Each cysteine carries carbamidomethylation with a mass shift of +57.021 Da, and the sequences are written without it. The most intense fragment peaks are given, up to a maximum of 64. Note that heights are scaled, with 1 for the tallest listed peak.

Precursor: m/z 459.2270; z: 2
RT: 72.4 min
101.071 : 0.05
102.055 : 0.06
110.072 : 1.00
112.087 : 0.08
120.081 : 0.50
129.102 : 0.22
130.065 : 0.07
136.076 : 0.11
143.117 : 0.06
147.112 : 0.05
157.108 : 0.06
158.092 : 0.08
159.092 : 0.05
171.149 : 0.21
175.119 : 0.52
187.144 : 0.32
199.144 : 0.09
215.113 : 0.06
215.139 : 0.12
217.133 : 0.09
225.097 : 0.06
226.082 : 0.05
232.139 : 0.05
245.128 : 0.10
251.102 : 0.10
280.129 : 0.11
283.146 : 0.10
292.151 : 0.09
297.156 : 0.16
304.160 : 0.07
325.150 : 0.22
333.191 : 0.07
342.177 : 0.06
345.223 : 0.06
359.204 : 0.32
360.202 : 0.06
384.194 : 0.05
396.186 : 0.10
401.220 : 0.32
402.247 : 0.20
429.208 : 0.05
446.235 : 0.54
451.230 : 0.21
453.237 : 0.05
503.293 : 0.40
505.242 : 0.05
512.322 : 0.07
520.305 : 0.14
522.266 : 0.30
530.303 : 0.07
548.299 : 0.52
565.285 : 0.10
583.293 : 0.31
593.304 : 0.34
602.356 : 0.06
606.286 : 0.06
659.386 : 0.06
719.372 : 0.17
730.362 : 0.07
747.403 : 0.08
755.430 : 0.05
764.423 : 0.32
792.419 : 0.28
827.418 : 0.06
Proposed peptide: [Gln->pyro-Glu]-QNVAAFER (0.99)
Modified residues: cyclisation to pyroglutamate on the N-terminus; Elemental formula: C40H60N12O13; Backbone bonds with an ion: 6 of 7; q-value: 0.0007; From protein: Coenzyme Q-binding protein COQ10 homolog B, mitochondrial (Coq10a, E9Q3H6); Protein positions: 228-235; Neutral mass: 916.439 Da
Fragment assignments:
immonium Q 101.071
immonium E 102.055
immonium R-NH3 112.087
immonium F 120.081
y1-H2O 157.108
y1-NH3 158.092
y1 175.119
b2 226.082
y5++ 297.156
y2 304.160
b3 325.150
b4 396.186
y3 451.230
y4-NH3 505.242
y4 522.266
y5 593.304

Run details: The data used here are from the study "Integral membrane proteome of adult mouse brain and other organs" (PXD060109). Sample from Mus musculus. Proteins were digested with trypsin.